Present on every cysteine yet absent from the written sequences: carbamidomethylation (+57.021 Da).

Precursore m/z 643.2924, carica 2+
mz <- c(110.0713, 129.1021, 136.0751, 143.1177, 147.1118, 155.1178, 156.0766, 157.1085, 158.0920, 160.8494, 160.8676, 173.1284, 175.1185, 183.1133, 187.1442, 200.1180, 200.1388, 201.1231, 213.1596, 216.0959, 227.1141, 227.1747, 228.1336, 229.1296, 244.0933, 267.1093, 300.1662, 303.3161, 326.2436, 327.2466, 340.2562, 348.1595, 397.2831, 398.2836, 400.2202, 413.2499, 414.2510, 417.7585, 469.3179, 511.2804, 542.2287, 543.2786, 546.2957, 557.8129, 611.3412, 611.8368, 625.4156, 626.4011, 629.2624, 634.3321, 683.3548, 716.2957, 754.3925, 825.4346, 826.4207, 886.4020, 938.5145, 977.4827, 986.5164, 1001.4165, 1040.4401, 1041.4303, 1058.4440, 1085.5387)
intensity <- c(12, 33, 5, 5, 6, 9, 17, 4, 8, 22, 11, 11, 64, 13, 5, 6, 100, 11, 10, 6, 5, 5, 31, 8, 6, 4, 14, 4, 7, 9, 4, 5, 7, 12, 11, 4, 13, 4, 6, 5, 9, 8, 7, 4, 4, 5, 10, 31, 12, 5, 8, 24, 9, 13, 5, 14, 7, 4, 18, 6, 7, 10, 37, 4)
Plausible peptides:
1. NIGDGLSSSNNAH: 0.99
Modifications: none
Calculated monoisotopic mass: 1284.5695 Da
Precursor mass error: +0.6 ppm
Matched intensity: 36%
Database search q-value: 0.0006
Precursor neutral mass: 1284.570 Da
Cleavage: one end was not made by the enzyme
Stretches of unproven order: N1-I2, G5-L6, S9-N11
Fragment ions: 110.07 -> imm(H) | 156.08 -> y1 | 200.14 -> a2 | 227.11 -> y2 | 228.13 -> b2 | 542.23 -> y5 | 629.26 -> y6 | 716.30 -> y7 | 886.40 -> y9 | 1001.42 -> y10 | 1040.44 -> y11-H2O | 1041.43 -> y11-NH3 | 1058.44 -> y11

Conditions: Digest: trypsin. Fragmentation method: HCD.